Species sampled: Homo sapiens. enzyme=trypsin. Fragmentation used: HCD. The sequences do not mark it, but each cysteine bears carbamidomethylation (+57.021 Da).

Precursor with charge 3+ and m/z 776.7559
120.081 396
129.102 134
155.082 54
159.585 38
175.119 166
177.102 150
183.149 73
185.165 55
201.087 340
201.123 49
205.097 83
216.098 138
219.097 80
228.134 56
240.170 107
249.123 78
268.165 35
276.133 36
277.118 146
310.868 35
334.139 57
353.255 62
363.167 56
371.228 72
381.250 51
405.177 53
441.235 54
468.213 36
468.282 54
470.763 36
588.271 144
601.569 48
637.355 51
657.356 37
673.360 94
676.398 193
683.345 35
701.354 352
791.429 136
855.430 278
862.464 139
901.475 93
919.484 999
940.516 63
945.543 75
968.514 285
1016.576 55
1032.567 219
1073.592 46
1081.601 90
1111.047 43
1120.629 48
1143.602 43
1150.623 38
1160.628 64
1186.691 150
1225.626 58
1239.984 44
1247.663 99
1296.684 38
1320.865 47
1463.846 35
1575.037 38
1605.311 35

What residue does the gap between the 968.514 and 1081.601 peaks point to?
The step is 113.087; leucine or isoleucine (L/I) has residue mass 113.084 and matches it.

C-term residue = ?
Arginine (R)

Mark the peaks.
int PG (155.082) | y1 (175.119) | a2 (183.149) | int LS (201.123) | int SQ (216.098) | int LPG (268.165) | int GILS (371.228) | int LPGI (381.250) | b4 (441.235) | int PGILS (468.282) | b5 (588.271) | b6-CH4SO (637.355) | a6 (673.360) | y6 (676.398) | b6-H2O (683.345) | b6 (701.354) | y7 (791.429) | b8 (855.430) | y8 (862.464) | y9-H2O (901.475) | y9 (919.484) | a9 (940.516) | b9 (968.514) | y10 (1032.567) | b10 (1081.601) | y11-NH3 (1143.602) | b11-H2O (1150.623) | y11 (1160.628) | y12 (1247.663) | b12 (1296.684)

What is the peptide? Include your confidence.
PITEM(+15.99)LPGILSQLGADSLTSLR
Estimated probability: 99%

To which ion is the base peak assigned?
m/z 919.484, ion y9, the last 9 residues (GADSLTSLR), charge 1+.